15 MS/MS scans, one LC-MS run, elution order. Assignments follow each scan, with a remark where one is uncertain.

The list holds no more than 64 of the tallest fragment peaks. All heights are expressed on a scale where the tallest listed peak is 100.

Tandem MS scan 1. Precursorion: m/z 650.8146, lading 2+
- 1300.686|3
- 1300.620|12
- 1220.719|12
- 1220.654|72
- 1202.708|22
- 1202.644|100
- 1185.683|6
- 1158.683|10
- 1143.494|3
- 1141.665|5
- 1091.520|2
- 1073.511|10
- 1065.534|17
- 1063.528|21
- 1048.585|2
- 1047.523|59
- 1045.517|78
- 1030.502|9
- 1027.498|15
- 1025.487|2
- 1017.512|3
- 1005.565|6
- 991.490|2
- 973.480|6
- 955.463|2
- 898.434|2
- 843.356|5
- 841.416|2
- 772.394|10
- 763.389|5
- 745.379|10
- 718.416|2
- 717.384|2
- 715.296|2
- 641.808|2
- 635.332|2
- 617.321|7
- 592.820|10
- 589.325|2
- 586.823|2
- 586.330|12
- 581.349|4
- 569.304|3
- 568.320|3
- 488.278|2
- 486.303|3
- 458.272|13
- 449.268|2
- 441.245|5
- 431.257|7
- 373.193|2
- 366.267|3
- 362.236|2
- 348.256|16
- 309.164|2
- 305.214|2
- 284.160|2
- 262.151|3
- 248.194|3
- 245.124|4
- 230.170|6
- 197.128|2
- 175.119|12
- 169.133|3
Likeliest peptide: (+304.21)-GS(+79.97)GEQPVSR, confident
Elemental formula: C44[13C]7H87N14[15N]2O21P; Precursor mass error: +0.1 ppm; Cleavages seen: 6 of 8; Measured neutral mass: 1299.615 Da
Fragment matches: 175.119 [y1], 245.124 [y2-17], 262.151 [y2], 305.214 [cleaved tag], 362.236 [b1], 431.257 [b2-98], 441.245 [y4-17], 458.272 [y4], 488.278 [b3-98], 568.320 [y5-18], 569.304 [y5-17], 586.330 [y5], 617.321 [b4-98], 641.808 [p-18^2], 715.296 [b4], 745.379 [b5-98], 772.394 [y7], 841.416 [y8-98], 843.356 [b5], 1300.620 [p]

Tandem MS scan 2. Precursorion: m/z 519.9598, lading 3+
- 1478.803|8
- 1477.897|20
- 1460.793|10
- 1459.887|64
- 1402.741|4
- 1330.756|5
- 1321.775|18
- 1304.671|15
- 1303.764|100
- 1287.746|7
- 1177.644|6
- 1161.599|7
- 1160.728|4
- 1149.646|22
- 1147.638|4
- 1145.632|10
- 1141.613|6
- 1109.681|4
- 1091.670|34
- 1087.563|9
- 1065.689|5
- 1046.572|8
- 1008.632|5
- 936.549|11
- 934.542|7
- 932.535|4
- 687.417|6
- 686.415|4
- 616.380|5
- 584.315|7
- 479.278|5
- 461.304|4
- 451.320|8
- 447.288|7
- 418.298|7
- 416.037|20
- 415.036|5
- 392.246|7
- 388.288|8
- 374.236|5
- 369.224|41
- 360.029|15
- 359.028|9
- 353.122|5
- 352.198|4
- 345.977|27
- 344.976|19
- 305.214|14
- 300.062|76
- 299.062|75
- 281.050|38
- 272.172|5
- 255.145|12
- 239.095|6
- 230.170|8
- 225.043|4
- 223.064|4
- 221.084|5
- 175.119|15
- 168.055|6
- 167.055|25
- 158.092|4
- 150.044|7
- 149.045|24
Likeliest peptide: (+304.21)-SSPK(+304.21)T(+79.97)PPR, probable
Elemental formula: C53[13C]14H115N14[15N]4O21P; Precursor mass error: +0.2 ppm; Cleavages seen: 6 of 7; Measured neutral mass: 1556.858 Da
Fragment matches: 158.092 [y1-17], 175.119 [y1], 255.145 [y2-17], 272.172 [y2], 305.214 [cleaved tag], 352.198 [y3-17], 369.224 [y3], 392.246 [b1], 479.278 [b2], 1008.632 [b4], 1091.670 [b5-98]

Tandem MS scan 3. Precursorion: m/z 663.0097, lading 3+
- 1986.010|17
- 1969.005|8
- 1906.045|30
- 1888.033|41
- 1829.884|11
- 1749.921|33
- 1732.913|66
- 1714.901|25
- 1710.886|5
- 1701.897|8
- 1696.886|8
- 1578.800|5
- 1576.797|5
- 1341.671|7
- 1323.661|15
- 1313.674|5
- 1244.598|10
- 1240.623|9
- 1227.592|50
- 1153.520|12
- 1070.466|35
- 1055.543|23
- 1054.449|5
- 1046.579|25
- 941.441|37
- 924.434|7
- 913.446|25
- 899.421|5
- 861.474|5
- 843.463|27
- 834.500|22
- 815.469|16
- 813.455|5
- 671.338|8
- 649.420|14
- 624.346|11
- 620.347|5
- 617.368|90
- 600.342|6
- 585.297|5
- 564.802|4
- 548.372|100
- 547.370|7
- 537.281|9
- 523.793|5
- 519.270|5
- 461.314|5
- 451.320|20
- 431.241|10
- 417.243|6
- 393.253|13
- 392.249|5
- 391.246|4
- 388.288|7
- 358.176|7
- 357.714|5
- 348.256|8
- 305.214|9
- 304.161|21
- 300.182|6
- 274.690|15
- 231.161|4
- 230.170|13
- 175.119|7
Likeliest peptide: (+304.21)-RSS(+79.97)PEPDGGATPK(+304.21), probable; alternatively (+304.21)-RS(+79.97)SPEPDGGATPK(+304.21), unlikely
The doubt is over which residue is modified.
Elemental formula: C69[13C]14H138N19[15N]4O30P; Precursor mass error: +0.2 ppm; Cleavages seen: 7 of 12; Measured neutral mass: 1986.007 Da
Fragment matches, assuming the first: 231.161 [b1^2], 274.690 [y2^2], 305.214 [cleaved tag], 357.714 [b4-98^2], 358.176 [b3^2], 451.320 [y1], 461.314 [b1], 523.793 [y8^2], 548.372 [y2], 585.297 [b9-98^2], 617.368 [b3-98], 649.420 [y3], 671.338 [b11-98^2], 834.500 [y6], 843.463 [b5-98], 913.446 [a5], 941.441 [b5], 1046.579 [y8], 1055.543 [b7-98], 1153.520 [b7], 1240.623 [b10-98], 1341.671 [b11-98]

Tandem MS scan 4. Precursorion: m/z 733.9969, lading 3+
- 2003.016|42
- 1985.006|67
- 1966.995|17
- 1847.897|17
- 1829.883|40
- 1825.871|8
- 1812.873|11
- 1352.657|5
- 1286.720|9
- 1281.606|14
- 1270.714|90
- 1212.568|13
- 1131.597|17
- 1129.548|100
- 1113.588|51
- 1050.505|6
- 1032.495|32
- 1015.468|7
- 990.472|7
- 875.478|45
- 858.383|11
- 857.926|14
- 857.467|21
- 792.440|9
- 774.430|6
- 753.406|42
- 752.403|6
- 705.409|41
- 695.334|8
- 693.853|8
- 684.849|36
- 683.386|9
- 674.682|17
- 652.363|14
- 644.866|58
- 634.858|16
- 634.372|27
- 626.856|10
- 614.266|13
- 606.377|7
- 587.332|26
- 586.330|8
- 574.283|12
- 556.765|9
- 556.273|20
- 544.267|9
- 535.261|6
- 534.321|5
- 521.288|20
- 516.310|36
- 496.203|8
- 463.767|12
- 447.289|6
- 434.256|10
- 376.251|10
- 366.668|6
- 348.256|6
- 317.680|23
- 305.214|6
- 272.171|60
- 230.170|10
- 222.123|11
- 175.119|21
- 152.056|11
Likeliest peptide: (+304.21)-ESLAST(+79.97)PPGEDHRS(+79.97)PR, confident
Elemental formula: C79[13C]7H141N25[15N]2O36P2; Precursor mass error: +0.2 ppm; Cleavages seen: 9 of 15; Measured neutral mass: 2198.969 Da
Fragment matches: 175.119 [y1], 272.171 [y2], 305.214 [cleaved tag], 317.680 [y5-98^2], 366.668 [y5^2], 434.256 [b1], 496.203 [int(PPGED)], 521.288 [b2], 606.377 [a3], 614.266 [y10^2], 634.372 [b3], 705.409 [b4], 774.430 [b5-18], 792.440 [b5], 875.478 [b6-98], 1032.495 [y9-98], 1129.548 [y10-98]

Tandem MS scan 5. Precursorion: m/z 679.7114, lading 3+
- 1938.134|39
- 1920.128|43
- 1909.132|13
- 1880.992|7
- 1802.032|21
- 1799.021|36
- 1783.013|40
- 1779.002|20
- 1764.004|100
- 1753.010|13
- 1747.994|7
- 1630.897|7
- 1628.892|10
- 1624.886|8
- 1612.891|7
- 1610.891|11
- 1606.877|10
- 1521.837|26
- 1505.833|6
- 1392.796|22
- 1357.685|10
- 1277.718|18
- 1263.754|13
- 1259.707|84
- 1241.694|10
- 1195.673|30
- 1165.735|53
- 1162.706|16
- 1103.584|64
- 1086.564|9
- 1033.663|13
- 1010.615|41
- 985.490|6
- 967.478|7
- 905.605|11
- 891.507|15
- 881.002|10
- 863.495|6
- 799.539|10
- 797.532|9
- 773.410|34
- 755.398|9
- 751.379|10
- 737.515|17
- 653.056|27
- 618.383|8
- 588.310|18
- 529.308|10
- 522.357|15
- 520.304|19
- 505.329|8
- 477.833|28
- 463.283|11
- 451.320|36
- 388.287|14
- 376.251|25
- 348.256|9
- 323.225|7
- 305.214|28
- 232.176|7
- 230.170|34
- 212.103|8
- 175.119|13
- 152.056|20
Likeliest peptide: (+304.21)-ASGPSS(+79.97)PDK(+304.21)AK(+304.21), probable
Elemental formula: C67[13C]21H149N16[15N]6O29P; Precursor mass error: -0.1 ppm; Cleavages seen: 6 of 10; Measured neutral mass: 2036.112 Da
Fragment matches: 305.214 [cleaved tag], 348.256 [a1], 376.251 [b1], 451.320 [y1], 463.283 [b2], 477.833 [y3^2], 505.329 [y2-17], 520.304 [b3], 522.357 [y2], 618.383 [y6-98^2], 773.410 [b6-98], 985.490 [b8-98]

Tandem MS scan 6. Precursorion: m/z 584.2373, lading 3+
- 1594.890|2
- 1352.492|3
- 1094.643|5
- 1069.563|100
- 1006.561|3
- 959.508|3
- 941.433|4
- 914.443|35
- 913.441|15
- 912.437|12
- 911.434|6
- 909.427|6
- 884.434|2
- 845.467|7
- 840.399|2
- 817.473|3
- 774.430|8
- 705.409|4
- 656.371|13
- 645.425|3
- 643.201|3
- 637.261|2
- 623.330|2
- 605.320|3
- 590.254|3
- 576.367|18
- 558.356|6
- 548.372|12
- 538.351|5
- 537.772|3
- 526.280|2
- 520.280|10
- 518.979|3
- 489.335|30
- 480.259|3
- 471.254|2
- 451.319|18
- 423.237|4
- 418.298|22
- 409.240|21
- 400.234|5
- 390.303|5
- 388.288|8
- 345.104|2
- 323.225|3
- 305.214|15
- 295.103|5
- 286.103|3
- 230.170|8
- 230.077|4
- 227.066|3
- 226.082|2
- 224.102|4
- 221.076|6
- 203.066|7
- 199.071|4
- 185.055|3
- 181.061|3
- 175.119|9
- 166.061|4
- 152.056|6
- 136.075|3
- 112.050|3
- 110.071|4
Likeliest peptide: (+304.21)-LASES(+79.97)ANDDNEDS, confident
Elemental formula: C59[13C]7H105N16[15N]2O35P; Precursor mass error: -0.1 ppm; Cleavages seen: 5 of 12; Measured neutral mass: 1749.690 Da
Fragment matches: 203.066 [y2-18], 221.076 [y2], 305.214 [cleaved tag], 345.104 [int(NDD)], 390.303 [a1], 418.298 [b1], 489.335 [b2], 548.372 [a3], 558.356 [b3-18], 576.367 [b3], 705.409 [b4], 774.430 [b5-98], 845.467 [b6-98], 959.508 [b7-98]

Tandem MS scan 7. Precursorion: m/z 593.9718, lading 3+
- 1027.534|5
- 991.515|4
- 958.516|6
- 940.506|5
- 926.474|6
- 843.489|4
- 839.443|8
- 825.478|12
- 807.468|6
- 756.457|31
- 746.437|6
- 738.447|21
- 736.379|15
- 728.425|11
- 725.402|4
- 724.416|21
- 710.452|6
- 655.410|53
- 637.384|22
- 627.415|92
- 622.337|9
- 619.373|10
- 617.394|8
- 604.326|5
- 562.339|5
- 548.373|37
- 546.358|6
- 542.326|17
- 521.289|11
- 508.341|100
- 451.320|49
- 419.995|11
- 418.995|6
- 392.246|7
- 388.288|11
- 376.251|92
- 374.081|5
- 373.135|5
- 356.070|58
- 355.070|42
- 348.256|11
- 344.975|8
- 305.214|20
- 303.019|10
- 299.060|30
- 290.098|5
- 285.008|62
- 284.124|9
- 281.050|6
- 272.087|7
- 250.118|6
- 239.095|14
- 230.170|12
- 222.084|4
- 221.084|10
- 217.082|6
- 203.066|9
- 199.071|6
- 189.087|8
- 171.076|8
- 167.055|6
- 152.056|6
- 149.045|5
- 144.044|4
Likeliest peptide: (+304.21)-APS(+79.97)LTSDSEGK(+304.21), confident
Elemental formula: C60[13C]14H125N14[15N]4O29P; Precursor mass error: -0.7 ppm; Cleavages seen: 7 of 10; Measured neutral mass: 1778.894 Da
Fragment matches: 272.087 [int(SDS-18)], 290.098 [int(SDS)], 305.214 [cleaved tag], 348.256 [a1], 376.251 [b1], 451.320 [y1], 508.341 [y2], 542.326 [b3-98], 619.373 [y3-18], 637.384 [y3], 655.410 [b4-98], 724.416 [y4], 756.457 [b5-98], 839.443 [y5], 843.489 [b6-98], 926.474 [y6], 958.516 [b7-98]

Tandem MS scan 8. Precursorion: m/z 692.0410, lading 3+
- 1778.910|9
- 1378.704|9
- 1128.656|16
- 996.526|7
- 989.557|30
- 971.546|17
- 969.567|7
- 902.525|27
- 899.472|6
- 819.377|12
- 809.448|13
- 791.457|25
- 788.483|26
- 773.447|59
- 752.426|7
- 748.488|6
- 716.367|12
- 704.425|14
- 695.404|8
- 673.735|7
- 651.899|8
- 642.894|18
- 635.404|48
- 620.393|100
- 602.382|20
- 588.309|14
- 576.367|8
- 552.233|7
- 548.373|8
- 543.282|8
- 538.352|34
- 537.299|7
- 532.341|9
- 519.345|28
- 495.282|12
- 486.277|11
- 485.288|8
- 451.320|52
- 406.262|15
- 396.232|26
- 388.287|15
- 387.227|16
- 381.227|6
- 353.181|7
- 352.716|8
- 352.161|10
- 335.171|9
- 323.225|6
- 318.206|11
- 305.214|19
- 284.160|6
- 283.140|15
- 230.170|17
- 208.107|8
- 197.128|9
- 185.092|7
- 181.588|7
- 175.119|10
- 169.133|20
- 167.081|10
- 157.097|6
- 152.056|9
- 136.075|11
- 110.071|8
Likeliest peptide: (+304.21)-TLTPANSPVSS(+79.97)PSK(+304.21), confident
Elemental formula: C75[13C]14H151N18[15N]4O31P; Precursor mass error: +0.4 ppm; Cleavages seen: 9 of 13; Measured neutral mass: 2073.101 Da
Fragment matches: 157.097 [int(SP-28)], 167.081 [int(SP-18)], 169.133 [int(PV-28)], 185.092 [int(SP)], 197.128 [int(PV)], 283.140 [int(PAN)], 284.160 [int(SPV)], 305.214 [cleaved tag], 318.206 [y3^2], 352.716 [y4-98^2], 396.232 [y5-98^2], 406.262 [b1], 451.320 [y1], 519.345 [b2], 538.352 [y2], 543.282 [y7^2], 602.382 [b3-18], 620.393 [b3], 635.404 [y3], 704.425 [y4-98], 788.483 [b5], 791.457 [y5-98], 902.525 [b6], 971.546 [b7-18], 989.557 [b7]

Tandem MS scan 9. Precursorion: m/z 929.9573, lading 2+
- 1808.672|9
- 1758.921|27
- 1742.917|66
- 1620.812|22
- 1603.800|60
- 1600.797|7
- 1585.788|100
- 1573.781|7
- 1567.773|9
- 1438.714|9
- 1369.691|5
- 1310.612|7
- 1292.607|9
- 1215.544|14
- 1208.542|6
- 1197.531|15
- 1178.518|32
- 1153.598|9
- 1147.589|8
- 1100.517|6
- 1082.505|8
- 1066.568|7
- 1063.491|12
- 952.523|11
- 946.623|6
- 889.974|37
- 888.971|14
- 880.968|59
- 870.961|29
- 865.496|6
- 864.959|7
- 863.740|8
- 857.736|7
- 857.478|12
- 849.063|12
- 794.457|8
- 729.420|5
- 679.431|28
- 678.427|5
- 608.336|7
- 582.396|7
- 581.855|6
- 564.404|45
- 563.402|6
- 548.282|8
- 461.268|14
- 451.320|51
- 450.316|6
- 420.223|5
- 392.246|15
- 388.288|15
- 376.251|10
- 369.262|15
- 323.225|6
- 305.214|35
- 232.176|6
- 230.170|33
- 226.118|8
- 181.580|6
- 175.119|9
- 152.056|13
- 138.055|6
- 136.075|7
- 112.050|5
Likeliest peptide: (+304.21)-SS(+79.97)FSNSADDIK(+304.21), probable
Elemental formula: C64[13C]14H126N15[15N]4O30P; Precursor mass error: -0.3 ppm; Cleavages seen: 9 of 10; Measured neutral mass: 1857.900 Da
Fragment matches: 305.214 [cleaved tag], 392.246 [b1], 451.320 [y1], 461.268 [b2-98], 564.404 [y2], 608.336 [b3-98], 679.431 [y3], 794.457 [y4], 865.496 [y5], 880.968 [p-98^2], 952.523 [y6], 1066.568 [y7], 1082.505 [b8-98], 1153.598 [y8], 1197.531 [b9-98], 1310.612 [b10-98], 1369.691 [y10-98]

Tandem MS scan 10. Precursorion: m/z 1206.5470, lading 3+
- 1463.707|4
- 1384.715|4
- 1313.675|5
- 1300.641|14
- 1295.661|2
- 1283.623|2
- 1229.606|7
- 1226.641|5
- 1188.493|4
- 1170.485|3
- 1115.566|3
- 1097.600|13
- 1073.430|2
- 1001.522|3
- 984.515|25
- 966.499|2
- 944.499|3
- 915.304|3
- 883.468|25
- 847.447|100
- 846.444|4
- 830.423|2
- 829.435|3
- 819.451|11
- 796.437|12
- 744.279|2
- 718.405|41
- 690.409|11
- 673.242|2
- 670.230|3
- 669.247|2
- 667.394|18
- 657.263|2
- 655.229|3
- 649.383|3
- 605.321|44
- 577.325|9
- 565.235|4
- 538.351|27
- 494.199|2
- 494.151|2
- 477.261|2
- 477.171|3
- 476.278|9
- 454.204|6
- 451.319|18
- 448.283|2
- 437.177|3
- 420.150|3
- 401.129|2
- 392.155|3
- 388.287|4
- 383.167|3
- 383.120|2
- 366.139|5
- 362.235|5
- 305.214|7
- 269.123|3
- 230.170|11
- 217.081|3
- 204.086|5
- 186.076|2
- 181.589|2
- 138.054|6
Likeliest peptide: (+304.21)-GNEIEPGNNAYGS(+79.97)QSDTDASELTSEESK(+304.21), possible; alternatively (+304.21)-GNEIEPGNNAYGSQS(+79.97)DTDASELTSEESK(+304.21), unlikely; alternatively (+304.21)-GNEIEPGNNAYGSQSDT(+79.97)DASELTSEESK(+304.21), unlikely
The doubt is over which residue is modified.
Measured neutral mass: 3616.619 Da
Fragment matches, assuming the first: 217.081 [int(DT)], 269.123 [int(PGN)], 305.214 [cleaved tag], 362.235 [b1], 383.167 [int(PGNN)], 448.283 [a2], 451.319 [y1], 454.204 [int(PGNNA)], 476.278 [b2], 538.351 [y2], 577.325 [a3], 605.321 [b3], 649.383 [y3-18], 667.394 [y3], 690.409 [a4], 718.405 [b4], 796.437 [y4], 819.451 [a5], 829.435 [b5-18], 830.423 [b5-17], 847.447 [b5], 883.468 [y5], 944.499 [b6], 966.499 [y6-18], 984.515 [y6], 1001.522 [b7], 1097.600 [y7], 1115.566 [b8], 1226.641 [y8], 1229.606 [b9], 1283.623 [b10-17], 1295.661 [y9-18], 1300.641 [b10], 1313.675 [y9], 1384.715 [y10], 1463.707 [b11]

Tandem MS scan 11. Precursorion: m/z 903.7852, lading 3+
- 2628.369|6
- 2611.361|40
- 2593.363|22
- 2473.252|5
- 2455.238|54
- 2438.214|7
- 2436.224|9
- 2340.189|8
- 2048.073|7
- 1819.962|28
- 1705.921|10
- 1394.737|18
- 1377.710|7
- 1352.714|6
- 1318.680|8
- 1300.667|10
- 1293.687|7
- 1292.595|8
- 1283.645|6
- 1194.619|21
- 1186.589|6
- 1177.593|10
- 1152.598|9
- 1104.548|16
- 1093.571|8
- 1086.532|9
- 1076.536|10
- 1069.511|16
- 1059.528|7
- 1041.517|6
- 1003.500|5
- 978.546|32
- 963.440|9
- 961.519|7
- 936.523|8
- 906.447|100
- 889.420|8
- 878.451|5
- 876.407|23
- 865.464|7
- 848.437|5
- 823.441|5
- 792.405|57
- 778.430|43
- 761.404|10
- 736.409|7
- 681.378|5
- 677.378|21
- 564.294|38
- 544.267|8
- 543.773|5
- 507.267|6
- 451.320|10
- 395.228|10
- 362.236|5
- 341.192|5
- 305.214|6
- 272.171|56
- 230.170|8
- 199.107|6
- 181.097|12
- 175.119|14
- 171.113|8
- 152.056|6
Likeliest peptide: (+304.21)-GSDIDNPTLTVTDISPPSRS(+79.97)PR, probable
Elemental formula: C105[13C]7H187N30[15N]2O43P; Precursor mass error: -0.2 ppm; Cleavages seen: 13 of 21; Measured neutral mass: 2708.334 Da
Fragment matches: 171.113 [int(PT-28)], 175.119 [y1], 181.097 [int(PT-18)], 199.107 [int(PT)], 272.171 [y2], 305.214 [cleaved tag], 341.192 [y3-98], 362.236 [b1], 395.228 [int(ISPP)], 564.294 [b3], 677.378 [b4], 681.378 [y6-98], 778.430 [y7-98], 792.405 [b5], 865.464 [y8-98], 876.407 [y7], 878.451 [a6], 889.420 [b6-17], 906.447 [b6], 963.440 [y8], 978.546 [y9-98], 1003.500 [b7], 1086.532 [b8-18], 1093.571 [y10-98], 1104.548 [b8], 1194.619 [y11-98], 1292.595 [y11], 1293.687 [y12-98], 1300.667 [b10-18], 1318.680 [b10], 1394.737 [y13-98], 1705.921 [y16-98], 1819.962 [y17-98], 2048.073 [y19-98], 2340.189 [b20-98]

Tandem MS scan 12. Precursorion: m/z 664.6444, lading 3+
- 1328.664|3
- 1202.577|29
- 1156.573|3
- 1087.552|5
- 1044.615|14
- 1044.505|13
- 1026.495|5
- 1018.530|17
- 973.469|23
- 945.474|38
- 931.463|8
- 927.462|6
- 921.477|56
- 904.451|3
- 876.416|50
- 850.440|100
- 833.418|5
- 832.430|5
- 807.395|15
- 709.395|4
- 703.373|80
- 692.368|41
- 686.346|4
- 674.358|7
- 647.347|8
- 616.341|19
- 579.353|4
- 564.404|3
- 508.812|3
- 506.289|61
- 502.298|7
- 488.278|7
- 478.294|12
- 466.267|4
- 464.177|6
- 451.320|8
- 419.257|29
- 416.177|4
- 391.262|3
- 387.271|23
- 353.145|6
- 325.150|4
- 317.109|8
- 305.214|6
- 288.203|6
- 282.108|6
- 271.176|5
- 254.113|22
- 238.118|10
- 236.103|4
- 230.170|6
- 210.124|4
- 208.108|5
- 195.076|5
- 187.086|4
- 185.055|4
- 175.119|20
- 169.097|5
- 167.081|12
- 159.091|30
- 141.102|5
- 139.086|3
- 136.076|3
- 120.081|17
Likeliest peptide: (+304.21)-NSWDS(+79.97)PAFSNDVIR, confident
Elemental formula: C78[13C]7H128N21[15N]2O30P; Precursor mass error: +0.2 ppm; Cleavages seen: 13 of 13; Measured neutral mass: 1990.911 Da
Fragment matches: 120.081 [immonium F], 141.102 [int(PA-28)], 159.091 [immonium W], 169.097 [int(PA)], 175.119 [y1], 271.176 [y2-17], 288.203 [y2], 305.214 [cleaved tag], 317.109 [int(SND)], 387.271 [y3], 391.262 [a1], 416.177 [int(SNDV)], 419.257 [b1], 464.177 [int(FSND)], 478.294 [a2], 488.278 [b2-18], 502.298 [y4], 506.289 [b2], 616.341 [y5], 674.358 [b3-18], 686.346 [y6-17], 692.368 [b3], 703.373 [y6], 807.395 [b4], 832.430 [y7-18], 833.418 [y7-17], 850.440 [y7], 876.416 [b5-98], 904.451 [y8-17], 921.477 [y8], 973.469 [b6-98], 1018.530 [y9], 1044.505 [b7-98], 1087.552 [y10-98], 1202.577 [y11-98]

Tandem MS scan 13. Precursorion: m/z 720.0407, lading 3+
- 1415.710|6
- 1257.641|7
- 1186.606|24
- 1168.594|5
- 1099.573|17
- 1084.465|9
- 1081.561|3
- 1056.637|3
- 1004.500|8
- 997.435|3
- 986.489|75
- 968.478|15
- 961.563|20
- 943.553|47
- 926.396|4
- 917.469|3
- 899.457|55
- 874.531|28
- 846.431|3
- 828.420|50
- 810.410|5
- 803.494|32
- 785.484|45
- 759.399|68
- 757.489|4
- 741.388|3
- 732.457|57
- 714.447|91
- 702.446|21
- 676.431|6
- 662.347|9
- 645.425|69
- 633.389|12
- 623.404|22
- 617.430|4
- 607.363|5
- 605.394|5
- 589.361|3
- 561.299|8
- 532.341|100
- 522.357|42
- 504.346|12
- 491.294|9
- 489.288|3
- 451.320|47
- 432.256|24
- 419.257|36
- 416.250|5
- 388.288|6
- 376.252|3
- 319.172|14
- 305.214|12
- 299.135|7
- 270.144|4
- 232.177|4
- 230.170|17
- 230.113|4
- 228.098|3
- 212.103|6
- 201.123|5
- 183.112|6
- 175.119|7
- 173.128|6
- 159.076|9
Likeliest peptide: (+304.21)-NIISAASLSAS(+79.97)PTELGSR, confident
Elemental formula: C82[13C]7H154N23[15N]2O34P; Precursor mass error: -0.0 ppm; Cleavages seen: 16 of 17; Measured neutral mass: 2157.100 Da
Fragment matches: 159.076 [int(SA)], 173.128 [int(IS-28)], 175.119 [y1], 183.112 [int(IS-18)], 201.123 [int(IS)], 212.103 [int(SAA-18)], 230.113 [int(SAA)], 305.214 [cleaved tag], 319.172 [y3], 419.257 [b1], 432.256 [y4], 504.346 [a2], 532.341 [b2], 561.299 [y5], 617.430 [a3], 645.425 [b3], 662.347 [y6], 714.447 [b4-18], 732.457 [b4], 741.388 [y7-18], 759.399 [y7], 785.484 [b5-18], 803.494 [b5], 828.420 [y8-98], 874.531 [b6], 899.457 [y9-98], 926.396 [y8], 943.553 [b7-18], 961.563 [b7], 986.489 [y10-98], 997.435 [y9], 1056.637 [b8-18], 1084.465 [y10], 1099.573 [y11-98], 1186.606 [y12-98], 1257.641 [y13-98], 1415.710 [y15-98]

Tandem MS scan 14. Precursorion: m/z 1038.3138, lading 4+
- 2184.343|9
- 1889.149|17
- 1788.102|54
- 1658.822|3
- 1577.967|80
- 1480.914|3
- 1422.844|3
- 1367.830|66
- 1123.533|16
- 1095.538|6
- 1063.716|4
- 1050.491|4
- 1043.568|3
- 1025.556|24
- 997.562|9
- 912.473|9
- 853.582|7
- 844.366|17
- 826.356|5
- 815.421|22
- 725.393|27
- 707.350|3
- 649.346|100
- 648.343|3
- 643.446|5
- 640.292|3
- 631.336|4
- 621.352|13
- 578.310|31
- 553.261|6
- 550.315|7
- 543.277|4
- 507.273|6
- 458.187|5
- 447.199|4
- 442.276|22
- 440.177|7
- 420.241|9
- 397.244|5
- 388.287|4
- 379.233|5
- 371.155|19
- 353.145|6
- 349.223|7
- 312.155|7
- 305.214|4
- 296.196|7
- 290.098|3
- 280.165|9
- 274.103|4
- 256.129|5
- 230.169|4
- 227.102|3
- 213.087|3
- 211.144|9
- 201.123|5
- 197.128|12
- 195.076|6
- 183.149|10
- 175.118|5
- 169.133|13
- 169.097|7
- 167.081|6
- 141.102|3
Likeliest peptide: (+304.21)-DSAAPS(+79.97)PIPASDSLSADPVVTPLPLPLK(+304.21)PGEPGLR, probable
Elemental formula: C171[13C]14H304N41[15N]4O59P; Precursor mass error: +0.0 ppm; Cleavages seen: 14 of 34; Measured neutral mass: 4149.226 Da
Fragment matches: 141.102 [int(AP-28)], 169.097 [int(AP)], 169.133 [int(PV-28)], 175.118 [y1], 183.149 [int(PI-28)], 197.128 [int(PV)], 201.123 [int(SL)], 211.144 [int(PI)], 213.087 [int(DP)], 227.102 [int(EP)], 256.129 [int(PAS)], 274.103 [int(ASD)], 290.098 [int(SDS)], 296.196 [int(PVV)], 305.214 [cleaved tag], 312.155 [int(DPV)], 371.155 [int(PASD)], 379.233 [int(PIPA)], 397.244 [int(PVVT)], 420.241 [b1], 442.276 [y4], 458.187 [int(PASDS)], 507.273 [b2], 550.315 [a3], 578.310 [b3], 621.352 [a4], 631.336 [b4-18], 643.446 [int(PLK(+304.21))], 649.346 [b4], 725.393 [y7], 815.421 [b6-98], 853.582 [int(PLPLK(+304.21))], 912.473 [b7-98], 1025.556 [b8-98], 1095.538 [a8], 1123.533 [b8], 1367.830 [y10], 1480.914 [y11], 1577.967 [y12], 1788.102 [y14], 1889.149 [y15], 2184.343 [y18]

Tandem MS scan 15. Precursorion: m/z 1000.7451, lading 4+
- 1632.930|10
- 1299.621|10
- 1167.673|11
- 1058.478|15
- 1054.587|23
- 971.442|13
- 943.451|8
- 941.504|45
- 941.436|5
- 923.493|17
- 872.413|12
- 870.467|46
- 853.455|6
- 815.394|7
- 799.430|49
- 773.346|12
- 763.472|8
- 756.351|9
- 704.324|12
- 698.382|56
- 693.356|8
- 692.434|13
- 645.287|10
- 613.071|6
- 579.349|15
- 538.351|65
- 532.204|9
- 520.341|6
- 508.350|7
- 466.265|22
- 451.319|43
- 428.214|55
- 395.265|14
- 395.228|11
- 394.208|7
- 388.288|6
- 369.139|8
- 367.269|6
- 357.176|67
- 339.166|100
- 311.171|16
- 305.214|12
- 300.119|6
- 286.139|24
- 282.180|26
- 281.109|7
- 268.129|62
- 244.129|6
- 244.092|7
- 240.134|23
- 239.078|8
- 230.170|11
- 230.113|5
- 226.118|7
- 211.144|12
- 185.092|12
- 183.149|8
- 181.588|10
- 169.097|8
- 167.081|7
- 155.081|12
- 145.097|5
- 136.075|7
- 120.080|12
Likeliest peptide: (+42.01)-AATAAVS(+79.97)PSDYLQPAAATTQDSQPSPLALLAATC(+57.02)SK(+304.21), probable
Elemental formula: C163[13C]7H277N42[15N]2O62PS; Precursor mass error: +0.1 ppm; Cleavages seen: 13 of 35; Measured neutral mass: 3998.951 Da
Fragment matches: 136.075 [immonium Y], 167.081 [b2-18], 169.097 [int(PA)], 183.149 [int(PL-28)], 185.092 [b2], 211.144 [int(PL)], 226.118 [int(QP)], 230.113 [int(TQ)], 240.134 [int(PAA)], 244.092 [int(QD)], 244.129 [int(ATA)], 268.129 [b3-18], 282.180 [int(PLA)], 286.139 [b3], 300.119 [int(PSD)], 305.214 [cleaved tag], 311.171 [int(PAAA)], 339.166 [b4-18], 357.176 [b4], 395.228 [int(PSPL)], 395.265 [int(PLAL)], 428.214 [b5], 451.319 [y1], 466.265 [int(PSPLA)], 508.350 [int(PLALL)], 520.341 [y2-18], 538.351 [y2], 579.349 [int(PSPLAL)], 693.356 [b8-98], 698.382 [y3], 704.324 [int(PSDYLQ)], 799.430 [y4], 870.467 [y5], 923.493 [y6-18], 941.504 [y6], 1054.587 [y7], 1058.478 [b11-98], 1167.673 [y8], 1299.621 [b13-98], 1632.930 [y13]

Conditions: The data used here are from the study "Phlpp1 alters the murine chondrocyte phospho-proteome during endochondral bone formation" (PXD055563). In terms of species, the sample is from Mus musculus. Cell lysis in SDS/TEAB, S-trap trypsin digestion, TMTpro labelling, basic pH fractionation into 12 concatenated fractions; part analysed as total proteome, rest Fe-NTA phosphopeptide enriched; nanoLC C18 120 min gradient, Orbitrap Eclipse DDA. Proteolysis was carried out with trypsin.